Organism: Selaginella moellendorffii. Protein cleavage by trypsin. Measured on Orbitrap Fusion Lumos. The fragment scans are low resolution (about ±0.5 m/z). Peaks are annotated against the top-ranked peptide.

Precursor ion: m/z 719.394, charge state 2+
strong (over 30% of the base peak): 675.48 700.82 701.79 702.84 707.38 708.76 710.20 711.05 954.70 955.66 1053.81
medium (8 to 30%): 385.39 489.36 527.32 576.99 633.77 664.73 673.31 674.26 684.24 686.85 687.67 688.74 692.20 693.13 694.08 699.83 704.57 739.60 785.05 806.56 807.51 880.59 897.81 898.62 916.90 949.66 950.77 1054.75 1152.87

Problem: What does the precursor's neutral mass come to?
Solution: 1436.773 Da, the result of (m/z minus 1.00728) times 2.

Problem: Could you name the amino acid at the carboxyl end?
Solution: Arginine (R)

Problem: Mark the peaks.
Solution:
  489.36 y4
  739.60 y6
  897.81 y8
  954.70 y9
  1053.81 y10
  1152.87 y11
  576.99 y11²⁺
  633.77 y12²⁺
  385.39 b4
  949.66 b10
  880.59 y8-NH3
  710.20 prec-H2O²⁺
  898.62 y8 iso1
  950.77 b10 iso1
  955.66 y9 iso1
  1054.75 y10 iso1

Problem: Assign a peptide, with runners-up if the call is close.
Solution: TAIVVGGTHIGEQR, 99%